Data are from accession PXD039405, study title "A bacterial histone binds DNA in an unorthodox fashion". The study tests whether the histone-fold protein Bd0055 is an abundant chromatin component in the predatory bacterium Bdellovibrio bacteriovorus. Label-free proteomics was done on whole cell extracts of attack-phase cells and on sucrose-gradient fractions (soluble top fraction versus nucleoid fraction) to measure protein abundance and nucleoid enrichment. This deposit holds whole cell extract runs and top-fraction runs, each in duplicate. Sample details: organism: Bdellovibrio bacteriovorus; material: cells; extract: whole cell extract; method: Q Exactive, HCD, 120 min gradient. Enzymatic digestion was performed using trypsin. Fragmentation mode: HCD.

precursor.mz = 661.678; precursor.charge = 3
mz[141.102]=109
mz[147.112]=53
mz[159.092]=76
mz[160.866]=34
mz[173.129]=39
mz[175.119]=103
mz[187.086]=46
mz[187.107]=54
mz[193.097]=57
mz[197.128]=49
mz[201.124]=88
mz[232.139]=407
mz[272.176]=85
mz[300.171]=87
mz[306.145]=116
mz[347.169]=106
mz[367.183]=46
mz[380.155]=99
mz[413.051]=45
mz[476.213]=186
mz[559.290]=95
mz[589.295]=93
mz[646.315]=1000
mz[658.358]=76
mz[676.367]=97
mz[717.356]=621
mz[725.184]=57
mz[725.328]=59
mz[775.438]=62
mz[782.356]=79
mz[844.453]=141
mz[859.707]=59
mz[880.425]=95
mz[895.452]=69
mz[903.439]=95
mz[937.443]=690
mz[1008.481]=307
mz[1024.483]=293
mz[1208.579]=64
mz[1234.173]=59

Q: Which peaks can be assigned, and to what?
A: int. SL-CO 173.129, y1 175.119, int. VS 187.107, int. SL 201.124, y2 232.139, b3 306.145, y3 347.169, y4 476.213, b6-H2O 559.290, y5 589.295, y6 646.315, b7-H2O 658.358, b7 676.367, y7 717.356, b8 775.438, b9-H2O 844.453, y8 880.425, y9 937.443, y10 1008.481, y12 1208.579

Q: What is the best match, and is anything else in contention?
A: TGFLTGVVSLAGYAGLEDGR
Certainty: confident

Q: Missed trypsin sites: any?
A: There are none.

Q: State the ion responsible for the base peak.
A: m/z 646.315 corresponds to y6, i.e. the last 6 residues (GLEDGR), charge 1+.

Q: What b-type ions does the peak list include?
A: b3, b7 and b8.

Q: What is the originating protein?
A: D-alanyl-D-alanine carboxypeptidase (AZI86_03220, A0A150WNL3, Bdellovibrio bacteriovorus), residues 431 to 450; the same sequence is also encoded elsewhere (other genes: 1).